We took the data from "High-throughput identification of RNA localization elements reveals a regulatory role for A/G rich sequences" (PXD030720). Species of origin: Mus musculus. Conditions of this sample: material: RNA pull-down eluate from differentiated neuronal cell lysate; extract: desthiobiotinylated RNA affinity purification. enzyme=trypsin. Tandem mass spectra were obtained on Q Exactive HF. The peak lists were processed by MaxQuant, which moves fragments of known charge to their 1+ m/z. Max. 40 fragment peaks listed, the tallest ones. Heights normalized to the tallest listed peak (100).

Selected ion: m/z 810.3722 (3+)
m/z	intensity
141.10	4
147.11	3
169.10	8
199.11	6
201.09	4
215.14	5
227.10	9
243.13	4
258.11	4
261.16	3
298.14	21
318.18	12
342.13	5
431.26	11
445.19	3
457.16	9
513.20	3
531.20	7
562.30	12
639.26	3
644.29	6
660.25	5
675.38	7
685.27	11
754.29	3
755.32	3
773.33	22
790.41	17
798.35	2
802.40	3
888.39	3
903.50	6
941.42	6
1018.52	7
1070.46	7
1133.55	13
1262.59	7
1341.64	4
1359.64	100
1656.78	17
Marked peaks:
y1: 147.11
y2: 261.16
y3: 318.18
y4: 431.26
y5: 562.30
y6: 675.38
y7: 790.41
y8: 903.50
y9: 1018.52
y10: 1133.55
y11: 1262.59
y12: 1359.64
y15: 1656.78
b2: 243.13
b4: 445.19
b6: 644.29
b7: 773.33
b9: 941.42
b10: 1070.46
y12-H2O: 1341.64
b7-H2O: 755.32
a2: 215.14
int(PA-CO): 141.10
int(PA): 169.10
int(EP-CO): 199.11
int(AE): 201.09
int(EP): 227.10
int(QE): 258.11
int(EPA): 298.14
int(PED): 342.13
int(PEDD): 457.16
int(PAEPED): 639.26
int(PEDDLD): 685.27
Interpretation: IESDAQEPAEPEDDLDIMLGNK
Match confidence: confident
Formula: C101H161N25O42S
Calculated mass: 2428.0952 Da
Precursor error: -0.2 ppm
Bond coverage: 17 of 21
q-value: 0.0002
Organism: Mus musculus
Measured neutral mass: 2428.095 Da